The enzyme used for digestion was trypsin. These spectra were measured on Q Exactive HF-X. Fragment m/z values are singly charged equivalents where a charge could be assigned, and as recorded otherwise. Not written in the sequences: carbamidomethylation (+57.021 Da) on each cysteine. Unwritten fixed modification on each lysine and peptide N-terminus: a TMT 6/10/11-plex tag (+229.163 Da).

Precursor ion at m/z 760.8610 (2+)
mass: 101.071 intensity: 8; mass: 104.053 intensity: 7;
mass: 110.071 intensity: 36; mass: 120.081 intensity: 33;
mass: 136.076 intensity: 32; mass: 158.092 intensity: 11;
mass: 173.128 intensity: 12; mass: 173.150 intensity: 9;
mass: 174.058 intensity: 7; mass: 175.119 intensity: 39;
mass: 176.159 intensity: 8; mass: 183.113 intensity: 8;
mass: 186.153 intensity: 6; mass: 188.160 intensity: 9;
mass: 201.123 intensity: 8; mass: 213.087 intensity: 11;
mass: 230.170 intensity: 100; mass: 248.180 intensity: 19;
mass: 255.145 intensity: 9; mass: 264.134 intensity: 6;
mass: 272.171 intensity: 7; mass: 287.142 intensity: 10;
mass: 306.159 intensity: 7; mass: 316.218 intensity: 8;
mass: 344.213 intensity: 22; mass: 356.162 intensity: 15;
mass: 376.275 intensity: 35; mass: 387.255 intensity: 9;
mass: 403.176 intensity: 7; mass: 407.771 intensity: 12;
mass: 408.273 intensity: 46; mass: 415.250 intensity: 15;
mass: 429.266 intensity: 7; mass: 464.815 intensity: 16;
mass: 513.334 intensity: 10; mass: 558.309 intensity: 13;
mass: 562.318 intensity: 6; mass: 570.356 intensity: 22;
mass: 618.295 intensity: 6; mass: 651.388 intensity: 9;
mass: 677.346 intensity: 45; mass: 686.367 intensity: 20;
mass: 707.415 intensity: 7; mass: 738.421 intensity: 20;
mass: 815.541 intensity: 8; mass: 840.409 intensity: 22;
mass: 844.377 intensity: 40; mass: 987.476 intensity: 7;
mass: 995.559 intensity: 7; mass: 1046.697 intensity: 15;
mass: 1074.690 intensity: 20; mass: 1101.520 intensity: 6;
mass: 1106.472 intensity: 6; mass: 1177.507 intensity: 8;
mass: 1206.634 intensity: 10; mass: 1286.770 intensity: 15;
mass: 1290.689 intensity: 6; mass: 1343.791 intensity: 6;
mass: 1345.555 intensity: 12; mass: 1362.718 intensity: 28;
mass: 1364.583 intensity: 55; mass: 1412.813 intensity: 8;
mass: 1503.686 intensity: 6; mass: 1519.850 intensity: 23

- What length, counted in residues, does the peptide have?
  It contains 10 residues.

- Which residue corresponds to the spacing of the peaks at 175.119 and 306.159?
  They sit 131.040 apart, and that matches methionine (M) (residue mass 131.040).

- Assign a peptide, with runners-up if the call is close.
  NAFDYFNNMR
Confidence: almost certain
Also possible: none in contention

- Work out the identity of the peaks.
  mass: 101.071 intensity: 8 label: ?; mass: 104.053 intensity: 7 label: imm. M;
mass: 110.071 intensity: 36 label: ?; mass: 120.081 intensity: 33 label: imm. F;
mass: 136.076 intensity: 32 label: imm. Y; mass: 158.092 intensity: 11 label: y1-17;
mass: 173.128 intensity: 12 label: ?; mass: 173.150 intensity: 9 label: ?;
mass: 174.058 intensity: 7 label: ?; mass: 175.119 intensity: 39 label: y1;
mass: 176.159 intensity: 8 label: ?; mass: 183.113 intensity: 8 label: ?;
mass: 186.153 intensity: 6 label: ?; mass: 188.160 intensity: 9 label: ?;
mass: 201.123 intensity: 8 label: ?; mass: 213.087 intensity: 11 label: ?;
mass: 230.170 intensity: 100 label: cleaved tag; mass: 248.180 intensity: 19 label: ?;
mass: 255.145 intensity: 9 label: ?; mass: 264.134 intensity: 6 label: ?;
mass: 272.171 intensity: 7 label: ?; mass: 287.142 intensity: 10 label: ?;
mass: 306.159 intensity: 7 label: y2; mass: 316.218 intensity: 8 label: a1;
mass: 344.213 intensity: 22 label: b1; mass: 356.162 intensity: 15 label: ?;
mass: 376.275 intensity: 35 label: ?; mass: 387.255 intensity: 9 label: a2;
mass: 403.176 intensity: 7 label: y3-17; mass: 407.771 intensity: 12 label: ?;
mass: 408.273 intensity: 46 label: ?; mass: 415.250 intensity: 15 label: b2;
mass: 429.266 intensity: 7 label: ?; mass: 464.815 intensity: 16 label: ?;
mass: 513.334 intensity: 10 label: ?; mass: 558.309 intensity: 13 label: ?;
mass: 562.318 intensity: 6 label: b3; mass: 570.356 intensity: 22 label: ?;
mass: 618.295 intensity: 6 label: ?; mass: 651.388 intensity: 9 label: ?;
mass: 677.346 intensity: 45 label: b4; mass: 686.367 intensity: 20 label: ?;
mass: 707.415 intensity: 7 label: ?; mass: 738.421 intensity: 20 label: ?;
mass: 815.541 intensity: 8 label: ?; mass: 840.409 intensity: 22 label: b5;
mass: 844.377 intensity: 40 label: y6; mass: 987.476 intensity: 7 label: b6;
mass: 995.559 intensity: 7 label: ?; mass: 1046.697 intensity: 15 label: ?;
mass: 1074.690 intensity: 20 label: ?; mass: 1101.520 intensity: 6 label: b7;
mass: 1106.472 intensity: 6 label: y8; mass: 1177.507 intensity: 8 label: y9;
mass: 1206.634 intensity: 10 label: ?; mass: 1286.770 intensity: 15 label: ?;
mass: 1290.689 intensity: 6 label: ?; mass: 1343.791 intensity: 6 label: ?;
mass: 1345.555 intensity: 12 label: ?; mass: 1362.718 intensity: 28 label: ?;
mass: 1364.583 intensity: 55 label: ?; mass: 1412.813 intensity: 8 label: ?;
mass: 1503.686 intensity: 6 label: ?; mass: 1519.850 intensity: 23 label: ?

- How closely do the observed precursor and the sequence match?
  Calculated m/z 760.8613 implies an error of -0.4 ppm.

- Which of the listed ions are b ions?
  b1, b2, b3, b4, b5, b6 and b7.

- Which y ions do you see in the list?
  y1, y2, y6, y8 and y9.

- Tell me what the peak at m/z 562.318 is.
  At m/z 562.318 the ion is b3, which denotes the first 3 residues (NAF), charge 1+.